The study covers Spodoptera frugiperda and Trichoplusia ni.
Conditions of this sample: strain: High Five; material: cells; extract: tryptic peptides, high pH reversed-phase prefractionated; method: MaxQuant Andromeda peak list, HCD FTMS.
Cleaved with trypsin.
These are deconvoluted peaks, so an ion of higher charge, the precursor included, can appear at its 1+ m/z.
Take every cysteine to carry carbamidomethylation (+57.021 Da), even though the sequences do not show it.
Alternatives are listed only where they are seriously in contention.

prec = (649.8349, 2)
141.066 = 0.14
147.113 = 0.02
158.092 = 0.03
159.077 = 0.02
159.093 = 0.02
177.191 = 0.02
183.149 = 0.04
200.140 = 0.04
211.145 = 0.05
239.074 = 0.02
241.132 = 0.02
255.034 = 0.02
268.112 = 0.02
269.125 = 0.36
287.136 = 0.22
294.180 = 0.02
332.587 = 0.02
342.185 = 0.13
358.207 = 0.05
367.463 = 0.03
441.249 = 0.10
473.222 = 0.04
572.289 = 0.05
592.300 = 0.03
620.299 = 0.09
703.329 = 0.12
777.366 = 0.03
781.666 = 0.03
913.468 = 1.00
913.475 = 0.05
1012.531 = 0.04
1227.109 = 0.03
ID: GTQVPIMMFFK
Confidence: almost certain
Mods: none | Elemental formula: C61H95N13O14S2 | Theoretical neutral mass: 1297.6563 Da | Share of listed intensity explained: 81% | Bond coverage: 8 of 10 | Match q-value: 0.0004 | Neutral mass: 1297.655 Da | Cleavage: one end was not made by the enzyme
Ions assigned:
141.07,b2-H2O
147.11,y1
159.08,b2
183.15,int(PI-CO)
211.15,int(PI)
269.13,b3-H2O
287.14,b3
294.18,y2
342.19,int(PIM)
441.25,y3
473.22,int(PIMM)
572.29,y4
703.33,y5
913.47,y7
1012.53,y8